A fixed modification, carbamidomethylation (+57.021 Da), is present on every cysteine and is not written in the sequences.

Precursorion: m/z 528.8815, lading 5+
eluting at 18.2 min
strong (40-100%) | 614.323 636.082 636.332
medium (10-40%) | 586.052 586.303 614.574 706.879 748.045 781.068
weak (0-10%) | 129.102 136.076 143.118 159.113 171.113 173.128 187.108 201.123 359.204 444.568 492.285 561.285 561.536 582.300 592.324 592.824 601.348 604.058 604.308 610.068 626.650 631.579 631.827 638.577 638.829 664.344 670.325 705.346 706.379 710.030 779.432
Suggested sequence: VSIVNHLEFLRDEELEERREK
How sure: highly likely
Competing matches: none
Chemical formula: C114H186N34O38; Share of listed intensity explained: 18%; Protein: E3 ubiquitin-protein ligase HUWE1 (HUWE1, Q7Z6Z7); Position in protein: 2672-2692; Protein's organism: Homo sapiens
Matched peaks: 129.102 is y1-18 | 159.113 is a2 | 187.108 is b2 | 359.204 is y5(2+) | 561.285 is b14(3+) | 626.650 is y14(3+) | 664.344 is y15(3+) | 710.030 is y16(3+) | 748.045 is y17(3+) | 781.068 is y18(3+)

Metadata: Species: Homo sapiens. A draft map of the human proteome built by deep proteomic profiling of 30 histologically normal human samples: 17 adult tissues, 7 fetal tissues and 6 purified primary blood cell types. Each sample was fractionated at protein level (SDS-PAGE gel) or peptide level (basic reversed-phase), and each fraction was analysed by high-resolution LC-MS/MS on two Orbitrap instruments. Conditions of this sample: clinical group: histologically normal; time: fetal; material: ovary; extract: basic reversed-phase peptide fractionation; method: basic reversed-phase fractionation, LTQ Orbitrap Velos; fraction: 22. Enzyme used for proteolysis: trypsin. Fragmentation by HCD.